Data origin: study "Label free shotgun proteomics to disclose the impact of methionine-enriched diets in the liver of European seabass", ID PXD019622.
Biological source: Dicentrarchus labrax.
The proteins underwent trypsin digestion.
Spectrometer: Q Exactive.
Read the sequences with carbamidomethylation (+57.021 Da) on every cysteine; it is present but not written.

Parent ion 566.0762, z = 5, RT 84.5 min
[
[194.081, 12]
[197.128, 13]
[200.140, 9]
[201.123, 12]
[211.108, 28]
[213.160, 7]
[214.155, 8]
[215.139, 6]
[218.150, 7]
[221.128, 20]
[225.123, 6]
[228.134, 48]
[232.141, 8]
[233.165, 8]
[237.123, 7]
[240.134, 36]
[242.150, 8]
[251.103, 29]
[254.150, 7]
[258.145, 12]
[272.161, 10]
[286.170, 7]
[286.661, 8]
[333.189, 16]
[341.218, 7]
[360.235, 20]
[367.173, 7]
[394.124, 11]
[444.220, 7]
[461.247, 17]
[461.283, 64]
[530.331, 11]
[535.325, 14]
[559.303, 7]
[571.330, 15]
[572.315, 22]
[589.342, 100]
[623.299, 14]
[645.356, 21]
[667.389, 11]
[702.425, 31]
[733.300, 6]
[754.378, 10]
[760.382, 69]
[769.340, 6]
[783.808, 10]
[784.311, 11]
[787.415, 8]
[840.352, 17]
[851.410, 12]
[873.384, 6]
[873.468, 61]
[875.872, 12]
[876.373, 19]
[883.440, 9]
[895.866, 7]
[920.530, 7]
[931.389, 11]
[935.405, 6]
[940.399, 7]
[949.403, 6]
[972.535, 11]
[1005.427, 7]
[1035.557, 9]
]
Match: VQISAAHTDEDIDHCVDAFIQTGRK (prob. 90%)
Mods: only the fixed ones
Elemental formula: C119H188N36O42S
Explained intensity: 39%
Bonds covered: 8 of 24
Protein match: 2-amino-3-ketobutyrate coenzyme A ligase, mitochondrial (gcat, A0A8P4GJ67)
Taxon: Dicentrarchus labrax
Fragment annotation: a2 at 200.14, b2-NH3 at 211.11, b2 at 228.13, int. ISA-H2O at 254.15, int. ISA at 272.16, y5-H2O 2+ at 286.17, y5-NH3 2+ at 286.66, b3 at 341.22, y3 at 360.24, int. SAAH at 367.17, y4 at 461.28, y10-NH3 2+ at 559.30, y5-H2O at 571.33, y5-NH3 at 572.32, y5 at 589.34, y6 at 702.43, y8 at 920.53, y9 at 1035.56